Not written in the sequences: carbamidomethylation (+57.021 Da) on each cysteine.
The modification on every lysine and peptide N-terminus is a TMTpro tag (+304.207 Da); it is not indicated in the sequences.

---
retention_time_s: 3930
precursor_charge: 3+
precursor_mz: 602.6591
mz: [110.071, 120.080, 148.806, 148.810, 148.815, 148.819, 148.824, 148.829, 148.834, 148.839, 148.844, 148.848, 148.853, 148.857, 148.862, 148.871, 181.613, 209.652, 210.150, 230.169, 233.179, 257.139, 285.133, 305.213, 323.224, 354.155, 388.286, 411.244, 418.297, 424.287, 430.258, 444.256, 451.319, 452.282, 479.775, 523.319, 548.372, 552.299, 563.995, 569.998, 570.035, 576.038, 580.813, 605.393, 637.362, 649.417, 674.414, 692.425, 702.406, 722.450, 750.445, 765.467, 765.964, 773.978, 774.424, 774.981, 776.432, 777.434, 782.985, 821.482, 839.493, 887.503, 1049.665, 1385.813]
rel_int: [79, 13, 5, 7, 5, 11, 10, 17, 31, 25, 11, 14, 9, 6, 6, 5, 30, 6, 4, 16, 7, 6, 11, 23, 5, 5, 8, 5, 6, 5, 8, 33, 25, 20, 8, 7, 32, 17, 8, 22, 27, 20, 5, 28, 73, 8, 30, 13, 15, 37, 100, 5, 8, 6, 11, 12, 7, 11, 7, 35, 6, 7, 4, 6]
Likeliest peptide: FAGGLHFS[Phospho]GPK
Match confidence: 0.99
Share of listed intensity explained: 59%
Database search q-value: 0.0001
Source protein: Neuroblast differentiation-associated protein AHNAK (AHNAK, Q09666)
Neutral mass: 1804.955 Da
Peak labels:
ion	m/z
y(1) +K	451.319
y(2) +P	548.372
y(3) +G	605.393
b(1) +F	452.282
b(2) +A	523.319
b(4) +GG	637.362
b(5) +L	750.445
b(6) +H	887.503
b(6)(2+)	444.256
y(4)-H3PO4	674.414
y(5)-H3PO4	821.482
y(5)-H3PO4(2+)	411.244
y(6)-H3PO4(2+)	479.775
b(8)-H3PO4(2+)	552.299
b(9)-H3PO4(2+)	580.813
a(1)	424.287
a(5)	722.450
precursor-H3PO4(3+)	569.998
internal HF-CO	257.139
internal HF	285.133
imm. H	110.071
imm. F	120.080
intact tag	305.213

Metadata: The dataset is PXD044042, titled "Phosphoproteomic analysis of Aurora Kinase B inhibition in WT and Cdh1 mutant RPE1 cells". The sample originates from Homo sapiens. Digestion was done with trypsin. Spectra from Orbitrap Eclipse, fragmentation method HCD.